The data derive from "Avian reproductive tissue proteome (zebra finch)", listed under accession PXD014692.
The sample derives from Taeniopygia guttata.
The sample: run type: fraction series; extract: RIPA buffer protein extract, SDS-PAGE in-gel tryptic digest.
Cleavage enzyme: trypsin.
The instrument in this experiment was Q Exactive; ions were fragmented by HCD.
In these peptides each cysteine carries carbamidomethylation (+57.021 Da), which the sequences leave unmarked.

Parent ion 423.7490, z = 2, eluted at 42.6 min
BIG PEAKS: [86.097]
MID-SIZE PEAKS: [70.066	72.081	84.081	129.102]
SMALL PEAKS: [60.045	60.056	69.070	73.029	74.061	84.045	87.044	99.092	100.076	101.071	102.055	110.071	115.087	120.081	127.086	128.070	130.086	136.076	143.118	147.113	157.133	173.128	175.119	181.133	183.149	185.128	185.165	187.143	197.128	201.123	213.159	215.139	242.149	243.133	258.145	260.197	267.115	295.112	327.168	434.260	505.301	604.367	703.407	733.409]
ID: IEVASSIK (99%)
PTMs: none
Theoretical neutral mass: 845.4858 Da
Precursor mass error: -2.8 ppm
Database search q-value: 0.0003
Protein match: Calcium-transporting ATPase (ATP2A2, H0Z5X4)
Position in protein: 604-611
Organism: Taeniopygia guttata
Observed mass: 845.483 Da
Residues the ladder does not order: none
Identified fragments: 86.10 is L/I immonium | 72.08 is V immonium | 84.08 is K-NH3 immonium | 129.10 is y1-H2O | 215.14 is a2 | 604.37 is y6 | 243.13 is b2 | 147.11 is y1 | 733.41 is y7 | 84.05 is E-H2O immonium | 130.09 is y1-NH3 | 102.06 is E immonium | 505.30 is y5 | 201.12 is SI internal | 260.20 is y2 | 434.26 is y4 | 258.15 is VAS internal | 60.05 is S immonium | 173.13 is SI-CO internal